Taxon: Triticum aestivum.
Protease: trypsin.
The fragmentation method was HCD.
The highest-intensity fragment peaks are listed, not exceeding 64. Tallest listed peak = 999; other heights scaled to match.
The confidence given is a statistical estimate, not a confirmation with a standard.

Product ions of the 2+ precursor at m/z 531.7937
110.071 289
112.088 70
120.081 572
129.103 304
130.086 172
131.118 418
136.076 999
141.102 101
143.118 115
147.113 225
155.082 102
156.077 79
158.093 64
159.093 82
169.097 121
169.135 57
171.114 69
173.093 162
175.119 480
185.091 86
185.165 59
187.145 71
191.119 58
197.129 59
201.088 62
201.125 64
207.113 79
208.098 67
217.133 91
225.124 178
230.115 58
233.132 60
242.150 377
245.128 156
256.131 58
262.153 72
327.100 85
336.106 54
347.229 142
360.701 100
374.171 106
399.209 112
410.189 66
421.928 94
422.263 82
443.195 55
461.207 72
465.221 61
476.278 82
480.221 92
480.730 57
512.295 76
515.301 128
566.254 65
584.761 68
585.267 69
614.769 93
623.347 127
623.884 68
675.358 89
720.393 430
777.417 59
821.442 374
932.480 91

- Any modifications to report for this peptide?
  No.

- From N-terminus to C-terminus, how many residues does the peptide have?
  Its length is 9 residues.

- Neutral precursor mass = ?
  It is 1061.573 Da, since (m/z − 1.00728) × 2 gives that value.

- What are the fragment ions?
  imm. F = 120.081, y(1)-H2O = 129.103, y(1)-NH3 = 130.086, y(1) = 147.113, b(2)-NH3 = 225.124, b(2) = 242.150, y(3) = 347.229, y(6)^2+ = 360.701, int PFE = 374.171, int PFES = 461.207, y(4) = 476.278, y(5) = 623.347, y(6) = 720.393, y(7) = 821.442, y(8)-NH3 = 932.480

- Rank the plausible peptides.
  LQTPFESLK - 99%

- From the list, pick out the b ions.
  b2.

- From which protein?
  DUF7912 domain-containing protein (LOC123045518, A0A3B6C7K7), residues 318 to 326 (not unique: other genes encoding it, 3).

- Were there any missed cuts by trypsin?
  It has none.

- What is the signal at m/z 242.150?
  You are looking at b(2) at m/z 242.150, which corresponds to the first 2 residues (LQ), charge 1+.